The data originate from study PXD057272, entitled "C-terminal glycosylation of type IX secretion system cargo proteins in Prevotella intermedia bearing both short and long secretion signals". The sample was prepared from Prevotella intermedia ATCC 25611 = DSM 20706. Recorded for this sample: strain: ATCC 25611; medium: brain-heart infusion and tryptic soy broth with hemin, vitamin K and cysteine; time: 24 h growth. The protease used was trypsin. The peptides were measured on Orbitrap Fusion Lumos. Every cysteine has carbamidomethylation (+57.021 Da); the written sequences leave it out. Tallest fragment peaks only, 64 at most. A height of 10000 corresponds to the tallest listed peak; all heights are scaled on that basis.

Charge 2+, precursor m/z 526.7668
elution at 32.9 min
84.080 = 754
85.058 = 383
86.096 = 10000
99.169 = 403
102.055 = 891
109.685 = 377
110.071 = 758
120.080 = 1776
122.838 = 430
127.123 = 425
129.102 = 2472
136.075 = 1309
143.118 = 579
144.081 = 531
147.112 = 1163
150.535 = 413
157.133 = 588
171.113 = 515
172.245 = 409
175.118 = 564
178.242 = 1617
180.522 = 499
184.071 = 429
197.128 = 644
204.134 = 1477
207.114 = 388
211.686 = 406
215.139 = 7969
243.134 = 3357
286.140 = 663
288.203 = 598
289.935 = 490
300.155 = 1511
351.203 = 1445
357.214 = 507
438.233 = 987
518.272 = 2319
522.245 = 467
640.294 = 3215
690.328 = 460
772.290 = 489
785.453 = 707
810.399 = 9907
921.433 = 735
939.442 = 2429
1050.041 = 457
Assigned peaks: [(147.112, "y1"), (204.134, "y2"), (351.203, "y3"), (438.233, "y4"), (640.294, "y6"), (810.399, "y8"), (939.442, "y9"), (243.134, "b2"), (300.155, "b3"), (129.102, "y1-H2O"), (921.433, "y9-H2O"), (215.139, "a2"), (143.118, "int GI-CO"), (171.113, "int GI"), (286.140, "int GID"), (84.080, "imm(K-NH3)"), (86.096, "imm(L/I)"), (102.055, "imm(E)"), (120.080, "imm(F)")]
First choice: LEGIDSSFGK - firm
Theoretical neutral mass: 1051.5186 Da
Precursor mass error: +0.4 ppm
Bonds covered: 8 of 9
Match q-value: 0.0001
Protein match: Lysine--tRNA ligase (lysS, A0A2D3L5L2)
Residues: 357-366
Neutral mass: 1051.519 Da